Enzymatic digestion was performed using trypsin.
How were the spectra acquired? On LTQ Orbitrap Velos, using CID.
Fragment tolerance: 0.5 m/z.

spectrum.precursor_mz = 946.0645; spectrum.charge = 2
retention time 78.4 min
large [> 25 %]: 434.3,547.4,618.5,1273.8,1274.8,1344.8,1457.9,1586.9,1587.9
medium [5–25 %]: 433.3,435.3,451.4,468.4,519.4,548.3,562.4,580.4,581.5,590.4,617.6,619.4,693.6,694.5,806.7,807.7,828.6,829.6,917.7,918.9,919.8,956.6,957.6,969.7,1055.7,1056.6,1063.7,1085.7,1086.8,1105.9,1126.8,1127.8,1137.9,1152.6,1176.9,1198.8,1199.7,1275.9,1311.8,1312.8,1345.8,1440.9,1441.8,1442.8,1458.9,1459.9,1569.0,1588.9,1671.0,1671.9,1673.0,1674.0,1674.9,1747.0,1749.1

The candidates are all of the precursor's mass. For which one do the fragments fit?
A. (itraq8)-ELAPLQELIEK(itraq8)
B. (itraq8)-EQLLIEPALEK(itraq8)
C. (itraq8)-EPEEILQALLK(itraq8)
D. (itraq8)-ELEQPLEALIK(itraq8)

(A)
How many b and y ions does each candidate match? 19 for A, 10 for B, 4 for C and 6 for D.

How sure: 0.90
Fragment ions: 433.3 [y1-18], 434.3 [b1], 435.3 [b1 isotope], 451.4 [y1], 468.4 [y5(2+)], 519.4 [a2], 547.4 [b2], 548.3 [b2 isotope], 562.4 [y2-18], 580.4 [y2], 581.5 [y2 isotope], 590.4 [a3], 618.5 [b3], 619.4 [b3 isotope], 693.6 [y3], 694.5 [y3 isotope], 806.7 [y4], 807.7 [y4 isotope], 828.6 [b5], 917.7 [y5-18], 956.6 [b6], 957.6 [b6 isotope], 1063.7 [y6], 1085.7 [b7], 1086.8 [b7 isotope], 1176.9 [y7], 1198.8 [b8], 1199.7 [b8 isotope], 1273.8 [y8], 1274.8 [y8 isotope], 1311.8 [b9], 1312.8 [b9 isotope], 1344.8 [y9], 1345.8 [y9 isotope], 1440.9 [b10], 1441.8 [b10 isotope], 1457.9 [y10], 1458.9 [y10 isotope]